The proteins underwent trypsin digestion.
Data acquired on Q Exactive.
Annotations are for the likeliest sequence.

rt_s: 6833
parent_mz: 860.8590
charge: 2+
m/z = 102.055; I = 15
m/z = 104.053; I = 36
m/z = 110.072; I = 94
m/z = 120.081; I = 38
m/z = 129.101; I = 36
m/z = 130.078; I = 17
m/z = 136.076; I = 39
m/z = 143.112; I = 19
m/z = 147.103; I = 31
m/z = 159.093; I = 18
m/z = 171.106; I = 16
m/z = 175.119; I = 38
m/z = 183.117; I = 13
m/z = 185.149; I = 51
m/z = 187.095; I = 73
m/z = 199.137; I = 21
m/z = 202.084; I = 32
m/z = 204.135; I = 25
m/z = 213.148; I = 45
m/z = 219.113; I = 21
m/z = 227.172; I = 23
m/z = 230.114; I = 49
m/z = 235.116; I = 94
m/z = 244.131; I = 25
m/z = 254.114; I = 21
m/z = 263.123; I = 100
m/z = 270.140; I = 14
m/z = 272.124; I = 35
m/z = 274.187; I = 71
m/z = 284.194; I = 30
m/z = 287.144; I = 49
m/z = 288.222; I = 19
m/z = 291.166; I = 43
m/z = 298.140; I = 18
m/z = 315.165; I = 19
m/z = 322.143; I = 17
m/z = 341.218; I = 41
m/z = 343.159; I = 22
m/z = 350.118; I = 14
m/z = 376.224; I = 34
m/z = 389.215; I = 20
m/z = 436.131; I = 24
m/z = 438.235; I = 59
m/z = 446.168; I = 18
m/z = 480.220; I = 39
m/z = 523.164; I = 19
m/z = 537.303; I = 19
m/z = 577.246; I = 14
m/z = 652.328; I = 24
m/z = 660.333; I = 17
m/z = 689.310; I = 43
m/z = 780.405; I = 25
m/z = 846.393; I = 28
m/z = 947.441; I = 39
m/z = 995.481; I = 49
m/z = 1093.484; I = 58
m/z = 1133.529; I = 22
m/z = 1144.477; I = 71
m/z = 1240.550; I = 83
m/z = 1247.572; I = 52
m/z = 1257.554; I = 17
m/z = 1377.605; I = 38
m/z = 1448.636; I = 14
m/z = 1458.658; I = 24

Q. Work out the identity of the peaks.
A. 104.053 = immonium M; 120.081 = immonium F; 129.101 = y1-H2O; 204.135 = y2; 291.166 = y3; 315.165 = SNL internal; 343.159 = QDV internal; 350.118 = b3; 438.235 = y4; 537.303 = y5; 577.246 = b5; 652.328 = y6; 995.481 = y9; 1144.477 = y10; 1257.554 = y11

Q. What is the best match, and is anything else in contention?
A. {"MMSNLC[Methylthio]SQQDVFSGK": 0.99}

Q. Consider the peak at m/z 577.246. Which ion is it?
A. The m/z 577.246 peak is b5, meaning the first 5 residues (MMSNL), charge 1+.

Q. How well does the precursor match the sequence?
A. Compared with the calculated m/z (860.8617), the error amounts to -3.1 ppm.

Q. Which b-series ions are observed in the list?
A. b3 and b5.